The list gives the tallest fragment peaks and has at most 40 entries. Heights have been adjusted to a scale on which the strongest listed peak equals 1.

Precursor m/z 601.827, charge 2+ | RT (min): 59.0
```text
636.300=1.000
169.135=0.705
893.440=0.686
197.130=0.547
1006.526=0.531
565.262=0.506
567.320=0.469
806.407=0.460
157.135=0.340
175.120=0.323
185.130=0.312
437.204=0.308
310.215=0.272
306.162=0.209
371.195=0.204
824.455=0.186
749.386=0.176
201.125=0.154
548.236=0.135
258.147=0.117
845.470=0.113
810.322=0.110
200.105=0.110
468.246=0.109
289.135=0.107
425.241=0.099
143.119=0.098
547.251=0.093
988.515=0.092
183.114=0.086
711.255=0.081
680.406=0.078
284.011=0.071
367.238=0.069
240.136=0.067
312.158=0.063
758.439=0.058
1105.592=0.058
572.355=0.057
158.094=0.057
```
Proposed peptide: PVLSGLAQMMR
Confidence: confident
Modifications: none
Explained intensity: 80%
Cleavages seen: 10 of 10
Protein: Activin receptor type-1-like (ACVRL1, P37023)
Residues: 459-469
Species: Homo sapiens
Precursor neutral mass: 1201.639 Da
Labelled peaks: 636.300 is y5, 169.135 is a2, 893.440 is y8, 197.130 is b2, 1006.526 is y9, 565.262 is y4, 806.407 is y7, 157.135 is internal LA-CO, 175.120 is y1, 185.130 is internal LA, 437.204 is y3, 310.215 is b3, 306.162 is y2, 749.386 is y6, 201.125 is internal LS, 548.236 is y4-NH3, 258.147 is internal LSG, 200.105 is internal AQ, 289.135 is y2-NH3, 547.251 is y4-H2O, 988.515 is y9-H2O, 183.114 is internal LS-H2O, 240.136 is internal LSG-H2O, 1105.592 is y10, 158.094 is y1-NH3

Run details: Species sampled: Homo sapiens. Method used for fragmentation: HCD.